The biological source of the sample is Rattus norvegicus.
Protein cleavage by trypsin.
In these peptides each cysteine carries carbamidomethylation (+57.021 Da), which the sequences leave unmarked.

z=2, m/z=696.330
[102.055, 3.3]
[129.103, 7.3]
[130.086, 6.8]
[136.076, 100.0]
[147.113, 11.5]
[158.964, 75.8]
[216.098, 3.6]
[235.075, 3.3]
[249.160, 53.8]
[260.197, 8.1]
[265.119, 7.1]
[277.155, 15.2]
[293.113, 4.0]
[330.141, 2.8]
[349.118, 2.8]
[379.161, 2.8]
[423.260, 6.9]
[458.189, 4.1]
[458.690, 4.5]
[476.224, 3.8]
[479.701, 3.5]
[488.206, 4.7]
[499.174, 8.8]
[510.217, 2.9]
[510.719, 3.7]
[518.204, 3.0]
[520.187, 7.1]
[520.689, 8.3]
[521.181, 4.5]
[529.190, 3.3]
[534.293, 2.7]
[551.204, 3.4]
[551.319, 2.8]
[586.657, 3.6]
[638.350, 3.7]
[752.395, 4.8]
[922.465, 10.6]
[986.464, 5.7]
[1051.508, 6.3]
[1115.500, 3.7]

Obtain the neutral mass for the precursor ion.
That works out to 1390.645 Da: (m/z − 1.00728) × 2.

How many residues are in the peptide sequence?
11 amino acid residues.

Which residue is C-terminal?
Lysine, K.

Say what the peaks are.
  102.055 immonium E
  129.103 y1-H2O
  130.086 y1-NH3
  136.076 immonium Y
  147.113 y1
  216.098 int. SQ
  235.075 int. SM(ox)
  249.160 a2
  260.197 y2
  265.119 int. YE-CO
  277.155 b2
  293.113 int. YE
  330.141 int. NSQ
  349.118 int. SM(ox)N
  379.161 int. SQY
  423.260 y3
  534.293 y4-NH3
  551.319 y4
  638.350 y5
  752.395 y6
  922.465 y8-CH4SO
  986.464 y8
  1051.508 y9-CH4SO
  1115.500 y9

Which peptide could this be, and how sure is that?
LYESM(ox)NSQYLK 99%

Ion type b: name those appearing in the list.
b2.

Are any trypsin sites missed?
No site was missed.

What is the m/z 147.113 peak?
m/z 147.113, ion y1, the last residue (K), charge 1+.